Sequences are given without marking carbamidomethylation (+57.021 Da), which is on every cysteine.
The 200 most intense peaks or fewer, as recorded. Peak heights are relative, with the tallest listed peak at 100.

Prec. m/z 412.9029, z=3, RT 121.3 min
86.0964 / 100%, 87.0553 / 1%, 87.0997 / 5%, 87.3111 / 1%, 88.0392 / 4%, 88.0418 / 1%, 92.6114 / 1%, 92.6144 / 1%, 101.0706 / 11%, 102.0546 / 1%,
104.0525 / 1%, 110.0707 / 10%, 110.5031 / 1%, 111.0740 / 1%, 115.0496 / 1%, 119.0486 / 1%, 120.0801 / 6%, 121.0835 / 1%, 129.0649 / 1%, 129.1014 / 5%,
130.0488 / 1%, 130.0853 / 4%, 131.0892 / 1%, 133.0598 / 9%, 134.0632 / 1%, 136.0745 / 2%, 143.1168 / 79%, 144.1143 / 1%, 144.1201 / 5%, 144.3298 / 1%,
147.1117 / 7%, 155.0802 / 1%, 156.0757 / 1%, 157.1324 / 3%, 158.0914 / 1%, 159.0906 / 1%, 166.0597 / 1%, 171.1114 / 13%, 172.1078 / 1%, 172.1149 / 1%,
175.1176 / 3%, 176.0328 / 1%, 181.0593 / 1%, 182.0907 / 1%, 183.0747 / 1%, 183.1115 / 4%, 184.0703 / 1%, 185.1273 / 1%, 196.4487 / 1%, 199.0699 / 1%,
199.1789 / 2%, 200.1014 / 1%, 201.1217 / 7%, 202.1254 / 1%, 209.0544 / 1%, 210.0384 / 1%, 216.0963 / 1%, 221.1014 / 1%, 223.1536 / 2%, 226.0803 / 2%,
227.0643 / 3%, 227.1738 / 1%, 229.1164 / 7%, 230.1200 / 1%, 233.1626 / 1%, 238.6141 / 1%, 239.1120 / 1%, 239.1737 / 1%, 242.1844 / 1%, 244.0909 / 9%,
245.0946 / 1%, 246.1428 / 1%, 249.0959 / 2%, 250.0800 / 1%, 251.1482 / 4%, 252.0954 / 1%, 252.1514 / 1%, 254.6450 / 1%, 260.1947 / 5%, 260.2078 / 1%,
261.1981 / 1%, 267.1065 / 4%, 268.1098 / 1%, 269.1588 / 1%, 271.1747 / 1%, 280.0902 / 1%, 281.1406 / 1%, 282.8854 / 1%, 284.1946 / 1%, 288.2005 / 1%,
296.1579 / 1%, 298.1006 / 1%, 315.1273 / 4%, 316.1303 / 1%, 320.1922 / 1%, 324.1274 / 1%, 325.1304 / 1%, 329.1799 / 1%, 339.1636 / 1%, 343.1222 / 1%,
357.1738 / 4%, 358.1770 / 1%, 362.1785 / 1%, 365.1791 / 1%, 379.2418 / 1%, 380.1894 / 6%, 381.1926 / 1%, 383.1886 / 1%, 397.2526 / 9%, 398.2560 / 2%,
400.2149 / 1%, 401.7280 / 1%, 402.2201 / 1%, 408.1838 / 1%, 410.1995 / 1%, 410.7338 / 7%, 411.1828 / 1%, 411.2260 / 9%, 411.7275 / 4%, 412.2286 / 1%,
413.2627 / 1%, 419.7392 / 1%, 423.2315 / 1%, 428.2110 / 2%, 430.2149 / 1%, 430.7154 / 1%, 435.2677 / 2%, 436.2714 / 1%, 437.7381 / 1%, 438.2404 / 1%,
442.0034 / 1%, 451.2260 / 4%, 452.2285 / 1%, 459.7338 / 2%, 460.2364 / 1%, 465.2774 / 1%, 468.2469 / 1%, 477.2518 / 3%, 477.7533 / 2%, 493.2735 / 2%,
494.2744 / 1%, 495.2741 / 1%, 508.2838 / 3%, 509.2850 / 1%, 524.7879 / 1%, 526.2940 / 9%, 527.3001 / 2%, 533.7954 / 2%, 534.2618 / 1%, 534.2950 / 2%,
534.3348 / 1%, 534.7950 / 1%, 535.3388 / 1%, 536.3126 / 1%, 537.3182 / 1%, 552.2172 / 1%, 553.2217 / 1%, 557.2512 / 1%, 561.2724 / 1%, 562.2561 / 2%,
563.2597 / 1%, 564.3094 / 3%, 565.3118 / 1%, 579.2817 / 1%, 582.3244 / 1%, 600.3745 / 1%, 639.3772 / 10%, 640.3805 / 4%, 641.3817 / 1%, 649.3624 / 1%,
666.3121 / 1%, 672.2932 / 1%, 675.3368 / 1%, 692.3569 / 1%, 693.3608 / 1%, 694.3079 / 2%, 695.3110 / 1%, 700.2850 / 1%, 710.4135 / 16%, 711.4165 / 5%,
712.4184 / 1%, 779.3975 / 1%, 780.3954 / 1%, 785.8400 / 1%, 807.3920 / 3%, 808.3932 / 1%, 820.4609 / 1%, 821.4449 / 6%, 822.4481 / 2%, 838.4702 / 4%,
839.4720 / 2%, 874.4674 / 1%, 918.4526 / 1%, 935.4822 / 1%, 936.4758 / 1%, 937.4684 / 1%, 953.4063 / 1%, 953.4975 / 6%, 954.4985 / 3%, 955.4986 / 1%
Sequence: GLLDQALEHLK
ID confidence: very strong, 99%
Other candidates: none found
PTMs: none | Formula: C55H93N15O17 | Calculated monoisotopic mass: 1235.6874 Da | Precursor mass error: -0.4 ppm | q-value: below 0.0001 | Protein: Clustered mitochondria protein homolog (si:ch211-166a6.5, A0A671VX12) | Stretches of unproven order: G1-L2
Labelled peaks:
- 86.0964: imm L/I
- 143.1168: a(2)
- 710.4135: y(6)
- 171.1114: b(2)
- 101.0706: imm Q
- 110.0707: imm H
- 639.3772: y(5)
- 411.2260: y(7)-NH3^2
- 244.0909: internal-DQ
- 526.2940: y(4)
- 397.2526: y(3)
- 201.1217: internal-LD-CO
- 147.1117: y(1)
- 410.7338: y(7)-H2O^2
- 229.1164: internal-LD
- 953.4975: y(8)
- 380.1894: internal-LEH
- 821.4449: y(7)-NH3
- 711.4165: y(6)+i
- 144.1201: a(2)+i
- 87.0997: imm L/I+i
- 129.1014: y(1)-H2O
- 260.1947: y(2)
- 130.0853: y(1)-NH3
- 315.1273: internal-DQA
- 251.1482: internal-HL
- 838.4702: y(7)
- 88.0392: imm D
- 451.2260: internal-ALEH
- 411.7275: y(7)-NH3^2+i
- 267.1065: internal-EH
- 640.3805: y(5)+i
- 357.1738: internal-LDQ
- 954.4985: y(8)+i
- 477.2518: y(8)^2
- 157.1324: internal-AL-CO
- 508.2838: y(4)-H2O
- 822.4481: y(7)-NH3+i
- 249.0959: internal-EH-H2O
- 527.3001: y(4)+i
- 199.1789: internal-LL-CO
- 534.2950: y(9)^2+i
- 533.7954: y(9)^2
- 477.7533: y(8)^2+i
- 428.2110: internal-LDQA
- 398.2560: y(3)+i
- 493.2735: internal-LEHL
- 223.1536: internal-HL-CO
- 839.4720: y(7)+i
- 362.1785: internal-LEH-H2O
- 200.1014: internal-QA
- 320.1922: y(5)^2
- 712.4184: y(6)+2i
- 419.7392: y(7)^2
- 381.1926: internal-LEH+i
- 102.0546: imm E
- 936.4758: y(8)-NH3
- 216.0963: internal-DQ-CO
- 820.4609: y(7)-H2O
- 452.2285: internal-ALEH+i
- 172.1078: internal-QA-CO
- 172.1149: b(2)+i
- 412.2286: y(7)-NH3^2+2i
- 379.2418: y(3)-H2O
- 284.1946: b(3)
- 230.1200: internal-LD+i
- 242.1844: y(2)-H2O
- 509.2850: y(4)-H2O+i
- 202.1254: internal-LD-CO+i
- 227.1738: internal-LL
- 955.4986: y(8)+2i
- 534.7950: y(9)^2+2i
- 358.1770: internal-LDQ+i
- 185.1273: internal-AL
- 239.1120: internal-EH-CO
- 468.2469: y(8)-H2O^2
- 316.1303: internal-DQA+i
- 268.1098: internal-EH+i
- 252.1514: internal-HL+i
- 261.1981: y(2)+i
- 245.0946: internal-DQ+i
- 935.4822: y(8)-H2O
- 111.0740: imm H+i
- 131.0892: y(1)-NH3+i
- 254.6450: y(4)-H2O^2
- 641.3817: y(5)+2i
- 494.2744: internal-LEHL+i
- 524.7879: y(9)-H2O^2

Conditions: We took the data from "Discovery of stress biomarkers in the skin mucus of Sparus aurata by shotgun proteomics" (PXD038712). The biological source of the sample is Sparus aurata. Sample conditions: material: skin mucus; treatment: hypoxia. The digest was prepared with trypsin. Instrument of acquisition: Q Exactive.